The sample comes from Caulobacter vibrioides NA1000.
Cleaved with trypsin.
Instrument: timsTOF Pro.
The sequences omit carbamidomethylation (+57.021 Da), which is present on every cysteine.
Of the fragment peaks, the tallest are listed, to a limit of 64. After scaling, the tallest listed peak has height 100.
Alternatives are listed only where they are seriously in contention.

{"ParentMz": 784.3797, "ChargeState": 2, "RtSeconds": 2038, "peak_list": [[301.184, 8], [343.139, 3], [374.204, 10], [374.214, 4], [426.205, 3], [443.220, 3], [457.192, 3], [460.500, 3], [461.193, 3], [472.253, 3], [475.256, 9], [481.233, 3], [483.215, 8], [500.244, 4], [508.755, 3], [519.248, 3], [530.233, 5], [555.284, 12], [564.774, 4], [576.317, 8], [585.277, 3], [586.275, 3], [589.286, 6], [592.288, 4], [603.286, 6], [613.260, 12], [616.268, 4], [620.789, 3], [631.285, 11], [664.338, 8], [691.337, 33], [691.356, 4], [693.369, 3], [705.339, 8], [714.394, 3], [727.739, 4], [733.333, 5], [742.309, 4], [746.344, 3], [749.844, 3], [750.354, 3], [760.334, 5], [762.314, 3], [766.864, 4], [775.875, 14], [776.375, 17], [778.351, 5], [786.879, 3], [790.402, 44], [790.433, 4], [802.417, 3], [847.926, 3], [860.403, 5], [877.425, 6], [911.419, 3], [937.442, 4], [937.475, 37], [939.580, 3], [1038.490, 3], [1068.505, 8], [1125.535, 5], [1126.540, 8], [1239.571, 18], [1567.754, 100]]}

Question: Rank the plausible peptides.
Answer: TGGLNGMFVDTTAQR
Confidence: 99%

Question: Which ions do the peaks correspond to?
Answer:
mz,ion
1567.754,precursor
790.402,y7
937.475,y8
691.337,y6
1239.571,y11
776.375,precursor-NH3(2+) iso1
775.875,precursor-NH3(2+)
631.285,b7
475.256,y4
483.215,b6-NH3
705.339,y13(2+)
576.317,y5
1068.505,y9
603.286,a7
877.425,b9
1125.535,y10
760.334,b8-H2O
778.351,b8
860.403,b9-NH3
374.214,y3
500.244,b6
750.354,a8
443.220,b5
472.253,a6
426.205,b5-NH3

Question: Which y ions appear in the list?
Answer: y3, y4, y5, y6, y7, y8, y9, y10, y11 and y13.

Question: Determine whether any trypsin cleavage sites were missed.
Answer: Count: 0.

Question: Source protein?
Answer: Bifunctional protein PutA (putA, A0A0H3C5Q1), residues 790 to 804.

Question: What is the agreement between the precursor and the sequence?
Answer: The theoretical value, m/z 784.3803, yields a relative error of -0.8 ppm.